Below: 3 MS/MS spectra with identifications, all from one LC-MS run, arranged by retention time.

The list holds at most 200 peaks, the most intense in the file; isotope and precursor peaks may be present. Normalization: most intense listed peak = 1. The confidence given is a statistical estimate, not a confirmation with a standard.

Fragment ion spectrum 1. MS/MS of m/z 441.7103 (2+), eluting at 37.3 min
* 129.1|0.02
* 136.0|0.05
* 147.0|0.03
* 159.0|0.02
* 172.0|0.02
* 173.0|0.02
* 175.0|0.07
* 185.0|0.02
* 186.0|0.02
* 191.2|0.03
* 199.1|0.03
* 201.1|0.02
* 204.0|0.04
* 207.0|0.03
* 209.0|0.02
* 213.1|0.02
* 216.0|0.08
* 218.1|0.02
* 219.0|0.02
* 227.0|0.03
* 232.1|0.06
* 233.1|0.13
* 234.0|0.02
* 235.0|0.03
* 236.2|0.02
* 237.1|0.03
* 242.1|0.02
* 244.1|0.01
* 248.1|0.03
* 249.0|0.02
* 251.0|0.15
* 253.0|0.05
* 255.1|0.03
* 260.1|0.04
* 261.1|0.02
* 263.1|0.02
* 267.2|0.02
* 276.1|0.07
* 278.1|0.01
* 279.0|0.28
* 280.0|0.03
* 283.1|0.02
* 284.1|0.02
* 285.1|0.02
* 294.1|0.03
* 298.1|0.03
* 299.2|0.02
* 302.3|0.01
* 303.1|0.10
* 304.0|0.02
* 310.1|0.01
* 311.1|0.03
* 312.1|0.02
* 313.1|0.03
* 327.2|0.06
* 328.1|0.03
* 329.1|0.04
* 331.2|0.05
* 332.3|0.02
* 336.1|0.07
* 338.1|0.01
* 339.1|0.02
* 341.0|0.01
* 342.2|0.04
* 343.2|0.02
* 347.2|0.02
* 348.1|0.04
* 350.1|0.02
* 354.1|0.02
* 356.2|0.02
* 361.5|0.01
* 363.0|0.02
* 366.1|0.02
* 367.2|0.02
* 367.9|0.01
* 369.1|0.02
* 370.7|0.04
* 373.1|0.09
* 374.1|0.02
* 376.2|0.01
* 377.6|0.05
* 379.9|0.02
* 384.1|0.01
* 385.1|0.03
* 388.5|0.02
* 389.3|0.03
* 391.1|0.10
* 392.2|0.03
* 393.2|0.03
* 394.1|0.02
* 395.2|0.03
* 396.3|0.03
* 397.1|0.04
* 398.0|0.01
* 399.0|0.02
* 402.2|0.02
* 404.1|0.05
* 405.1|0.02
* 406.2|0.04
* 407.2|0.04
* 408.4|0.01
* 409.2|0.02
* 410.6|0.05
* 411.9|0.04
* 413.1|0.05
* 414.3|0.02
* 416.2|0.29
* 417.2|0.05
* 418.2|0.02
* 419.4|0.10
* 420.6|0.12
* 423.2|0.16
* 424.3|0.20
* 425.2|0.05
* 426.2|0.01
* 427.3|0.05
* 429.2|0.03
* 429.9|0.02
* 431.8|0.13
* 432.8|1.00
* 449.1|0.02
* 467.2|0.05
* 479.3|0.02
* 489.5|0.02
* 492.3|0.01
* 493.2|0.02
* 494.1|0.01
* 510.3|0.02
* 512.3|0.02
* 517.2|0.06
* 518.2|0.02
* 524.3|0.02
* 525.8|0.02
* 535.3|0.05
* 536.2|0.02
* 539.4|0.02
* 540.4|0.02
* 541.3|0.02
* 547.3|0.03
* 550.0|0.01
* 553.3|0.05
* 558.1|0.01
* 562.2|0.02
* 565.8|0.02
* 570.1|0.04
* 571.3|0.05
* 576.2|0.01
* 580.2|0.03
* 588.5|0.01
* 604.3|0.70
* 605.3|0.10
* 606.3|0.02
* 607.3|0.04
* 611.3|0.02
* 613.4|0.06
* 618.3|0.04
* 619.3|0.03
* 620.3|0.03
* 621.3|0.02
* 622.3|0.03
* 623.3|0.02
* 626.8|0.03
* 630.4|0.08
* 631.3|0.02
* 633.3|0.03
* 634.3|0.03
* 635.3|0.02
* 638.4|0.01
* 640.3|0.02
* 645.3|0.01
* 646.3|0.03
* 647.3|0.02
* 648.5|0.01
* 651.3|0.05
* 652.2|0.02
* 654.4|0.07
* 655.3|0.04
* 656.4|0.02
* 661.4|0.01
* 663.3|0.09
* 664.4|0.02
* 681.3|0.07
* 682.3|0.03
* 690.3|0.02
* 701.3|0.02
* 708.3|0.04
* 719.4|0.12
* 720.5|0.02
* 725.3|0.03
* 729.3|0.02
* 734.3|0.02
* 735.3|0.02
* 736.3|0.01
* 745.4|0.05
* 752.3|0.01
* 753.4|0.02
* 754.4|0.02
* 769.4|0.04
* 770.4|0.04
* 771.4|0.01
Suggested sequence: YN(deam)GMLQR
P(correct): 0.99
Precursor error: -0.6 ppm
Species: Thermaerobacillus caldiproteolyticus
Precursor neutral mass: 881.406 Da
Fragment assignments:
* 175.0 = y1
* 251.0 = a2
* 279.0 = b2
* 303.1 = y2
* 336.1 = b3
* 416.2 = y3
* 417.2 = y3 isotope
* 432.8 = prec-H2O++
* 467.2 = b4
* 547.3 = y4
* 562.2 = b5-H2O
* 580.2 = b5
* 604.3 = y5
* 605.3 = y5 isotope
* 708.3 = b6
* 719.4 = y6
* 720.5 = y6 isotope

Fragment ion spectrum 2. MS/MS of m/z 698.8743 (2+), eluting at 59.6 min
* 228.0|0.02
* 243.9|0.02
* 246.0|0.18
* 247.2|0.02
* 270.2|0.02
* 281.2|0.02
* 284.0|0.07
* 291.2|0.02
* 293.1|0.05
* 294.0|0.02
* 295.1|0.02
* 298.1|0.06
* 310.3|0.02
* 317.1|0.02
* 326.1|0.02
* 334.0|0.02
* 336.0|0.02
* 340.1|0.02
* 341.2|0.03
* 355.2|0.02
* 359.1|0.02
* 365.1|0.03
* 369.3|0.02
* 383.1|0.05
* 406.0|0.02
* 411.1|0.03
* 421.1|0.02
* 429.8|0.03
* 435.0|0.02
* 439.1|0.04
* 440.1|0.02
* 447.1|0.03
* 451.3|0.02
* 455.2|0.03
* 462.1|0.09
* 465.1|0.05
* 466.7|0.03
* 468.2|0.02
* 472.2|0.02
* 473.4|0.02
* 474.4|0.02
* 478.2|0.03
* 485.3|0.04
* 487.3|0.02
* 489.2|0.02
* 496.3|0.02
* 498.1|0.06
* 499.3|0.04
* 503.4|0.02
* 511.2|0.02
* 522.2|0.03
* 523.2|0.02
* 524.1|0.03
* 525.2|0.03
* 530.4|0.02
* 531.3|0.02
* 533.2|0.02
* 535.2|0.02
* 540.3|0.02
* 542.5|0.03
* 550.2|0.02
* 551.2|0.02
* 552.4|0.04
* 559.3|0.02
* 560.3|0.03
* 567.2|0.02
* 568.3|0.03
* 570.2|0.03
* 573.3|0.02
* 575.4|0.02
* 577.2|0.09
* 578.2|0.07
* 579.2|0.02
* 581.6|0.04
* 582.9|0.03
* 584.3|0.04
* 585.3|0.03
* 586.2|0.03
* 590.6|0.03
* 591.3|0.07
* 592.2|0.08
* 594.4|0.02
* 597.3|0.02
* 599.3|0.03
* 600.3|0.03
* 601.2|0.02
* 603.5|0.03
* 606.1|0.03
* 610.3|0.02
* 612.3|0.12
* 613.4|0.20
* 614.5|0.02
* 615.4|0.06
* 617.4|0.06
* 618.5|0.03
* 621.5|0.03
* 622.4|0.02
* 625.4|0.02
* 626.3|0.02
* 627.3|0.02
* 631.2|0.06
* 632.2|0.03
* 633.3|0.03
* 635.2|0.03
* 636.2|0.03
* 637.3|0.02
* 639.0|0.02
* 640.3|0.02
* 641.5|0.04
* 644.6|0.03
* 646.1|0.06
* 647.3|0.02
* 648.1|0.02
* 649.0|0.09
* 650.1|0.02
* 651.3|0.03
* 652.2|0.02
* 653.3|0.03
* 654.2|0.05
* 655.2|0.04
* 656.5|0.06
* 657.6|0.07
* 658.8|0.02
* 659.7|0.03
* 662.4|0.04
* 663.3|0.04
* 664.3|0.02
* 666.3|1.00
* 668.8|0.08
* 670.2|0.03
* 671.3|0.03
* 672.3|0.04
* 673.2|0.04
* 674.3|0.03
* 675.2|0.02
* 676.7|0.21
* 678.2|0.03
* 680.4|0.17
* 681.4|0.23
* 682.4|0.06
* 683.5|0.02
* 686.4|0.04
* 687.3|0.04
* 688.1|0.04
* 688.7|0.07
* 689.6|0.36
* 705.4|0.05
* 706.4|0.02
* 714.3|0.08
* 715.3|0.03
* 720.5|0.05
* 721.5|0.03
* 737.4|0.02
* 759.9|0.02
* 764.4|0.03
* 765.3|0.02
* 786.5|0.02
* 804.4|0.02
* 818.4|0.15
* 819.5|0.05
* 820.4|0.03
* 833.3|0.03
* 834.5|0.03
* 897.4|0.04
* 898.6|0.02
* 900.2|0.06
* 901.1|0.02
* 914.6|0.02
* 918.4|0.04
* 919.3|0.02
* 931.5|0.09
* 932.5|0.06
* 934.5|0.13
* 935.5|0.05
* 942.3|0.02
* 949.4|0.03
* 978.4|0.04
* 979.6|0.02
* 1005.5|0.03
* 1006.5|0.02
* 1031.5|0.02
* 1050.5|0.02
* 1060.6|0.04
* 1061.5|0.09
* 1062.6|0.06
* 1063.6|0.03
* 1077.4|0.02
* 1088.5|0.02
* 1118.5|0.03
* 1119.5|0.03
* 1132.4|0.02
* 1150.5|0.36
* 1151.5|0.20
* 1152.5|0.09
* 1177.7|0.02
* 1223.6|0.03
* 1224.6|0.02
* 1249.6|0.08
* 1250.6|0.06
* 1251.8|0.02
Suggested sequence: TAYEILKDTDVK at M+1
P(correct): 0.99
Species: Thermaerobacillus caldiproteolyticus
Precursor neutral mass: 1395.734 Da (M+1 peak)
Fragment assignments:
* 246.0 = y2
* 336.0 = b3
* 447.1 = b4-H2O
* 462.1 = y4
* 465.1 = b4
* 550.2 = a5
* 577.2 = y5
* 612.3 = y10++
* 689.6 = prec-H2O++
* 705.4 = y6
* 706.4 = y6 isotope
* 818.4 = y7
* 931.5 = y8
* 932.5 = y8 isotope
* 934.5 = b8
* 935.5 = b8 isotope
* 1060.6 = y9
* 1150.5 = b10
* 1151.5 = b10 isotope
* 1223.6 = y10
* 1224.6 = y10 isotope
* 1249.6 = b11
* 1250.6 = b11 isotope

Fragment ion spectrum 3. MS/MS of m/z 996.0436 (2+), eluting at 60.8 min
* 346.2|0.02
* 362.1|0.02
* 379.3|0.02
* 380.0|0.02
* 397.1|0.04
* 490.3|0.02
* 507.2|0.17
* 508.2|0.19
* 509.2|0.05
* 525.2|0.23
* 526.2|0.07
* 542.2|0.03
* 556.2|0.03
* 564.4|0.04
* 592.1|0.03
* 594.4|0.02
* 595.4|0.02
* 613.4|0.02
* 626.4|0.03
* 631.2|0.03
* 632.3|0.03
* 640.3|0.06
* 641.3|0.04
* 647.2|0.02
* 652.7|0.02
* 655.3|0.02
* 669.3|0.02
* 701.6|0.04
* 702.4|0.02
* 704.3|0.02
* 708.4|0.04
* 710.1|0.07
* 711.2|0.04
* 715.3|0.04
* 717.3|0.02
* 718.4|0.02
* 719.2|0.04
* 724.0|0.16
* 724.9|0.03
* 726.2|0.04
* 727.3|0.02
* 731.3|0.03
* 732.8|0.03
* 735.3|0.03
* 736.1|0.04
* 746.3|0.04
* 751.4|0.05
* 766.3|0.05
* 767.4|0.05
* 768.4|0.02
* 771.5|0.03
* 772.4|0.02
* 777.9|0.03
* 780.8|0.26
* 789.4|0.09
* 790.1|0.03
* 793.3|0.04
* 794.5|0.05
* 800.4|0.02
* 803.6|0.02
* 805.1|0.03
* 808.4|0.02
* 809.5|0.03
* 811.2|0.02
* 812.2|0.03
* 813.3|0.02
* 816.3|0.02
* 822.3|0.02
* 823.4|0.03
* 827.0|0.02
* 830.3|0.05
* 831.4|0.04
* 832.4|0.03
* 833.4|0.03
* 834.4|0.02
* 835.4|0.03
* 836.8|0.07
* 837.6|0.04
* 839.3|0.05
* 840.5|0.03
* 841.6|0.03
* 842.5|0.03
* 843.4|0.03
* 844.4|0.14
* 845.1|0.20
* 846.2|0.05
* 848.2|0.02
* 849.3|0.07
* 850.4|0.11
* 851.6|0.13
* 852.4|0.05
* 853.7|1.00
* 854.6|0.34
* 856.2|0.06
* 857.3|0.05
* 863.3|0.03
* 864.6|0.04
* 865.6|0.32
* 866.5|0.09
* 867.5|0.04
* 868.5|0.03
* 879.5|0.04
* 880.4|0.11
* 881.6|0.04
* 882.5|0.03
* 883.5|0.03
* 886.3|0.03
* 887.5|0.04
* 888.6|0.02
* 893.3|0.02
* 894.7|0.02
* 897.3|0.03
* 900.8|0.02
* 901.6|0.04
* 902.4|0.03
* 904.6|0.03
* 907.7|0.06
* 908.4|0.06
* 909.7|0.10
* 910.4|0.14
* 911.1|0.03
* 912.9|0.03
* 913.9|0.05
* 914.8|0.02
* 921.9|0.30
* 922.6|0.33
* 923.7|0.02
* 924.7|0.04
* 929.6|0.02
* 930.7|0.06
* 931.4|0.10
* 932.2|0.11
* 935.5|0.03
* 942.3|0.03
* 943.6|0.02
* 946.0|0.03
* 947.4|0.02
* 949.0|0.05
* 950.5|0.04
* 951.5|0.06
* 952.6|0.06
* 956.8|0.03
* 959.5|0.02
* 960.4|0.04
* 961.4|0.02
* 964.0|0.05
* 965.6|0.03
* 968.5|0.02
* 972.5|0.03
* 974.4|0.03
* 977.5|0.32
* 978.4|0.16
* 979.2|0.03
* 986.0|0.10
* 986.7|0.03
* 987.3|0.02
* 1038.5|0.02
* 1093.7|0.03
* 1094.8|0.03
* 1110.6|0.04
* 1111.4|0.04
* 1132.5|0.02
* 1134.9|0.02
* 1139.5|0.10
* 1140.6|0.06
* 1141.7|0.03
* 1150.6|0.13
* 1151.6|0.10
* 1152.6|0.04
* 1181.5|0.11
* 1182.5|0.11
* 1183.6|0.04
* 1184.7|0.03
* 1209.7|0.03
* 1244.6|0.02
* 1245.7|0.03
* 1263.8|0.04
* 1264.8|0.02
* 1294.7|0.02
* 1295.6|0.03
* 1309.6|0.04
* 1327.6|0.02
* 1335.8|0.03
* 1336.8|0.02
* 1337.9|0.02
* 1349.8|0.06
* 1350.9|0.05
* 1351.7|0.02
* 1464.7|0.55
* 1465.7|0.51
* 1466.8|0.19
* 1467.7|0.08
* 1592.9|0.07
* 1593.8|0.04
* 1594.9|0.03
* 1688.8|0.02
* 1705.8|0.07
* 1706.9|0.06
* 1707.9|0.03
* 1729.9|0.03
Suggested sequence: VALPGGC(cam)AIGSRPIDQHLK at M+2
P(correct): 0.99
Species: Thermaerobacillus caldiproteolyticus
Precursor neutral mass: 1990.073 Da (M+2 peak)
Fragment assignments:
* 507.2 = y4-H2O
* 508.2 = y4-NH3
* 509.2 = y4-NH3 isotope
* 525.2 = y4
* 526.2 = y4 isotope
* 640.3 = y5
* 655.3 = b7
* 839.3 = b9
* 840.5 = b9 isotope
* 844.4 = y16-H2O++
* 850.4 = y7
* 853.7 = y16++
* 865.6 = b17++
* 910.4 = y17++
* 921.9 = b18++
* 986.0 = prec-H2O++
* 1139.5 = b12
* 1140.6 = b12 isotope
* 1150.6 = y10
* 1151.6 = y10 isotope
* 1464.7 = b15
* 1465.7 = b15 isotope
* 1592.9 = b16
* 1593.8 = b16 isotope
* 1705.8 = y16
* 1706.9 = y16 isotope
* 1729.9 = b17

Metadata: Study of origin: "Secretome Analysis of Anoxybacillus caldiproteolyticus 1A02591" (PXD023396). Sample organism: Thermaerobacillus caldiproteolyticus. Experimental condition: strain: 1A02591; material: culture supernatant (secretome); medium: casein medium (0.3% casein, 0.2% yeast extract, artificial seawater, pH 7.5); time: 12 h growth at 55°C; extract: TCA/acetone precipitated proteins, trypsin digest; genome: JAEILW000000000. Peptides were produced with trypsin as the protease. Fragmentation was carried out by CID, with LTQ Orbitrap Elite as the instrument. The fragment scans are low resolution (about ±0.5 m/z).